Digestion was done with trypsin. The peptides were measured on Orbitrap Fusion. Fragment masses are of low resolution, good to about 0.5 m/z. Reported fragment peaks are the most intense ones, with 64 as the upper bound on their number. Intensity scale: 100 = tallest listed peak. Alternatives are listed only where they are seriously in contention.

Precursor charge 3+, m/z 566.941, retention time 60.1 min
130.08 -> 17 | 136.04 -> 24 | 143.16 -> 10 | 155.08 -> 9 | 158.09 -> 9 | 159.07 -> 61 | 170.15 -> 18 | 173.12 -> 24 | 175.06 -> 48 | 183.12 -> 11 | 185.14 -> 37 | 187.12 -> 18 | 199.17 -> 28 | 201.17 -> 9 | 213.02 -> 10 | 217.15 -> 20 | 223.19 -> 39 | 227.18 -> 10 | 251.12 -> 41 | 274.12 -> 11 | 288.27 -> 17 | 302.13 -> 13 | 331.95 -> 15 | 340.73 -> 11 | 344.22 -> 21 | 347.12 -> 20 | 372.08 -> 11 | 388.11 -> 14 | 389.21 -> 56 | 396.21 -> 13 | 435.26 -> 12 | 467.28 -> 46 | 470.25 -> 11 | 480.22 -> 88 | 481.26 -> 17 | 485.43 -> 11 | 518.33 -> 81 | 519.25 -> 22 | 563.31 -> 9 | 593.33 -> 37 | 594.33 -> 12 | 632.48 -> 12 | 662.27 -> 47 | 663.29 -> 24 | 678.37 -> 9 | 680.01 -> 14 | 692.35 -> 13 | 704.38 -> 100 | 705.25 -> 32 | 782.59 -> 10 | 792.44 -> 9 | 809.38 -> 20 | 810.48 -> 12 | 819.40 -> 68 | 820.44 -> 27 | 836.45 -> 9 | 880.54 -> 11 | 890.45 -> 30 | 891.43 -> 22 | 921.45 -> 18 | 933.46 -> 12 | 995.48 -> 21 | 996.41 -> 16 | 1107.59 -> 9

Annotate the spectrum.
175.06 = y1 +R, 288.27 = y2 +L, 389.21 = y3 +T, 518.33 = y4 +E, 704.38 = y5 +W, 819.40 = y6 +D, 890.45 = y7 +A, 251.12 = b2 +HI, 183.12 = b3^2 +N, 480.22 = b4 +D, 593.33 = b5 +L, 340.73 = b6^2 +S, 809.38 = b7 +E, 880.54 = b8 +A, 995.48 = b9 +D, 158.09 = y1-17, 396.21 = b7-18^2, 223.19 = a2, 159.07 = imm(W), 481.26 = b4 13C, 519.25 = y4 13C, 594.33 = b5 13C, 705.25 = y5 13C, 810.48 = b7 13C, 820.44 = y6 13C, 891.43 = y7 13C, 996.41 = b9 13C

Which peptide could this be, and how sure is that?
HINDLSEADWETLR [secure, 99%]

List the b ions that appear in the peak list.
b2, b3, b4, b5, b6, b7, b8 and b9.

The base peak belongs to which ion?
The m/z 704.38 peak is y5, meaning the last 5 residues (WETLR), charge 1+.

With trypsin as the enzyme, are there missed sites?
None.

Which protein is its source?
Serine hydroxymethyltransferase (glyA, A0R2V7), residues 153 to 166.